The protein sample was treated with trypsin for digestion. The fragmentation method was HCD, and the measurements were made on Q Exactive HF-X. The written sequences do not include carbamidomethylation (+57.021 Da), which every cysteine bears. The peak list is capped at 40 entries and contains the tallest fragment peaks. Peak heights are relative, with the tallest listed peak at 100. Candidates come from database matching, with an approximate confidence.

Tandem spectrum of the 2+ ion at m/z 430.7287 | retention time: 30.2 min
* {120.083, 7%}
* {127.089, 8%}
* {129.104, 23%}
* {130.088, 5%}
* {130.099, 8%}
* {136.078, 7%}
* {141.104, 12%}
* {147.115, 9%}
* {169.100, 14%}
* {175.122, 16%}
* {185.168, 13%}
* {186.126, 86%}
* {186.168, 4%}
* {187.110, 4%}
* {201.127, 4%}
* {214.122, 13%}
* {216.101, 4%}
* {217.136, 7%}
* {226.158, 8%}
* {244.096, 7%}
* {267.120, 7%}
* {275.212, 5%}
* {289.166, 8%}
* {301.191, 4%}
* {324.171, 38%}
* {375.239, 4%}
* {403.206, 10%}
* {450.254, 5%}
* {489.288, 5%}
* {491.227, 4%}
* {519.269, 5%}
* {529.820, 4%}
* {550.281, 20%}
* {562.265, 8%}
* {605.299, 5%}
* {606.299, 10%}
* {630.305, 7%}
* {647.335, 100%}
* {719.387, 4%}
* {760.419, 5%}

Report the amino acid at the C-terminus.
Arginine (R).

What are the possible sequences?
NVPFNNR
Estimated confidence: 98%

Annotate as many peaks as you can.
120.083: immonium F | 175.122: y1 | 186.126: a2 | 214.122: b2 | 289.166: y2 | 324.171: y5++ | 403.206: y3 | 550.281: y4 | 630.305: y5-NH3 | 647.335: y5

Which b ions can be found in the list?
b2.